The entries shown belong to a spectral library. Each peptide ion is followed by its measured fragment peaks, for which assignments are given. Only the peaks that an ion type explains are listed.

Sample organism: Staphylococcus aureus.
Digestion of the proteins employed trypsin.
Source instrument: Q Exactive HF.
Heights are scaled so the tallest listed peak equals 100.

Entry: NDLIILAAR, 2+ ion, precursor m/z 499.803
86.097 100 immonium L/I
87.056 7 a1+
88.040 9 immonium D
158.092 9 y1-NH3+
175.119 28 y1+
202.082 16 a2+
229.130 7 y2-NH3+
230.077 43 b2+
317.193 9 y3+
326.134 5 b3-NH3+
340.259 5 int LII
343.161 30 b3+
430.277 17 y4+
543.361 47 y5+
656.445 28 y6+
769.528 10 y7+
Certainty: 99%